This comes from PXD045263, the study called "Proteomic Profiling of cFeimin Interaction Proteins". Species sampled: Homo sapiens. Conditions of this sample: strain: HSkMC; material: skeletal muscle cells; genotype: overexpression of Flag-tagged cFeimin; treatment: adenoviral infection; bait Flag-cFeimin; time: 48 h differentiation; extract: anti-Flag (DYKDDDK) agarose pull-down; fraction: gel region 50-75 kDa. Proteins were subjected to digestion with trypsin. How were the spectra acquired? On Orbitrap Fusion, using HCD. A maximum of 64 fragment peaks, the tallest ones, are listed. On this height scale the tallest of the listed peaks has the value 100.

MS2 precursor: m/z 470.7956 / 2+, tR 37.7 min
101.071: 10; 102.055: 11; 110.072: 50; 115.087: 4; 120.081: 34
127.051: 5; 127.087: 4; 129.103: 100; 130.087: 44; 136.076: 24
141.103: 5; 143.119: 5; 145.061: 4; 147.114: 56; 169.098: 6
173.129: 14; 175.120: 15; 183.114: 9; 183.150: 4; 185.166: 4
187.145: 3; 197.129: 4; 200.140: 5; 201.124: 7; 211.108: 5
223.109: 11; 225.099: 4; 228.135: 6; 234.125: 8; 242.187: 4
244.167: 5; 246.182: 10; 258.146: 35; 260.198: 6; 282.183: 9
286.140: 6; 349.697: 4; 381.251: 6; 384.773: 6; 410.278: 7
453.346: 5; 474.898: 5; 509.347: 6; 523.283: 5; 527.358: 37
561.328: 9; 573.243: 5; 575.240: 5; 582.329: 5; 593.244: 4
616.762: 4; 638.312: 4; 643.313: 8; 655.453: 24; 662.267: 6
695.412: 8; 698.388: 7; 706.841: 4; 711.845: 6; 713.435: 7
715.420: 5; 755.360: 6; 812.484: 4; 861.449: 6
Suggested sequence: [Carbamidomethyl]-DLKPAIVK
Probability: 60%
Not ruled out: D[Carbamidomethyl]LKPAIVK, 30%
Precursor neutral mass: 939.577 Da
Explained peaks for the leading candidate:
147.11: y1+
246.18: y2+
527.36: y5+
655.45: y6+
384.77: y7++
286.14: b2+
582.33: b5+
695.41: b6+
129.10: y1-H2O+
130.09: y1-NH3+
145.06: a1+
258.15: a2+
282.18: PAI internal
381.25: PAIV internal
410.28: LKPA internal